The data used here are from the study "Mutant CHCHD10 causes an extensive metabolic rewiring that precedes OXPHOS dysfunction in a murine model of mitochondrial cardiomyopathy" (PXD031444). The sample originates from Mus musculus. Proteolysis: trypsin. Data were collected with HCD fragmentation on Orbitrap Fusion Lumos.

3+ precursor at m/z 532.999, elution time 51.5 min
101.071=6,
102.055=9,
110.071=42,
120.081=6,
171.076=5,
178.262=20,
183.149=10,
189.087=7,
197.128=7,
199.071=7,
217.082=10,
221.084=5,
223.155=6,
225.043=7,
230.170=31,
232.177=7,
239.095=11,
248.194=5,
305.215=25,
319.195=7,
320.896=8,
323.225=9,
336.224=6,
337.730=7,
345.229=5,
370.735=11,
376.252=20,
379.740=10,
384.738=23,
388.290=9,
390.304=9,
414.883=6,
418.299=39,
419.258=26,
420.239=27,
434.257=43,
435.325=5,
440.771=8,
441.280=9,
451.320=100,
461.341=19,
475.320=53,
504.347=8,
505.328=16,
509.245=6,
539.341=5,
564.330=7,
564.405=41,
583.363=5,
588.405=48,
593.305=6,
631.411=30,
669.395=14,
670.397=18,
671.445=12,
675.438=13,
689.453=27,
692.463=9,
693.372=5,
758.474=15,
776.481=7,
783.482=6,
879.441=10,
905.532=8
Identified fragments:
mz,ion
451.320,y1+
475.320,b2+
588.405,b3+
564.405,y2+
689.453,b4+
305.215,whole tag
376.252,b1+
758.474,b5-H2O+
675.438,y3-NH3+
671.445,b4-H2O+
692.463,y3+
102.055,immonium E
905.532,b6+
776.481,b5+
101.071,immonium Q
Hits:
#1 (+304.21)-AVLTSEQLK(+304.21) | 0.99
Elemental formula: C59[13C]14H127N13[15N]4O21 | Monoisotopic mass: 1595.9744 Da | Explained intensity: 39% | Bond coverage: 8 of 8 | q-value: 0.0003 | Species: Mus musculus | Precursor neutral mass: 1595.975 Da